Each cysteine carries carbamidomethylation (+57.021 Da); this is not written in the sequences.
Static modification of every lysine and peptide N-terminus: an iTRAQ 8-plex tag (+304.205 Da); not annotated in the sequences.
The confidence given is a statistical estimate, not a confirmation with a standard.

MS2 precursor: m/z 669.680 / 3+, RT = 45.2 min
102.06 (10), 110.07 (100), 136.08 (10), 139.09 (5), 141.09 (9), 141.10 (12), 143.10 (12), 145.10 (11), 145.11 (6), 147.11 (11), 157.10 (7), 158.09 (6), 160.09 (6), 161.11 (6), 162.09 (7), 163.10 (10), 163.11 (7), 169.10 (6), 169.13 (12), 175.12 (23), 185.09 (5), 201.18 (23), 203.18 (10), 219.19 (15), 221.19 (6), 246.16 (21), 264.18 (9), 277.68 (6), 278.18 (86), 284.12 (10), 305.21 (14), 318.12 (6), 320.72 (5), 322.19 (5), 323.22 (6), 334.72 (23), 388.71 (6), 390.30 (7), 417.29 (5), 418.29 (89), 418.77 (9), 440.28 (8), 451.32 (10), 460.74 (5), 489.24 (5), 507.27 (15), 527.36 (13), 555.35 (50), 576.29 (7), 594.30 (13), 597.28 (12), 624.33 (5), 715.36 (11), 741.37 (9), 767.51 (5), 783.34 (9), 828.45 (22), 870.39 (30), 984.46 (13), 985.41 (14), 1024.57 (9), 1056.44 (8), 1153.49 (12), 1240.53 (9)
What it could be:
1) LHLVSPADSGEYVCR [99%]
Formula: C80[13C]7H139N24[15N]O27S; Calculated monoisotopic mass: 2006.0198 Da; Bond coverage: 11 of 14; Source protein: Basement membrane-specific heparan sulfate proteoglycan core protein (HSPG2, P98160); Location: 2978-2992; Protein's organism: Homo sapiens
Marked peaks: immonium H 110.07, b1 418.29, b2^2 278.18, b2 555.35, y7 870.39, y1 175.12, b3^2 334.72, y8 985.41, a2 527.36, int. PA-CO 141.10, y4 597.28, y10 1153.49, immonium Y 136.08, int. PAD 284.12, immonium E 102.06, y6 783.34, y11 1240.53, b5-H2O^2 418.77, y9 1056.44, a1 390.30, int. SP-CO 157.10, int. PA 169.10, y2-NH3 318.12, y1-NH3 158.09, int. SP 185.09, b4 767.51

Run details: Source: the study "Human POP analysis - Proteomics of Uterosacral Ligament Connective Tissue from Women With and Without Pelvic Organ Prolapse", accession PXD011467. Sample origin: Homo sapiens. Peptides were generated by digestion with trypsin. Which instrument? Q Exactive.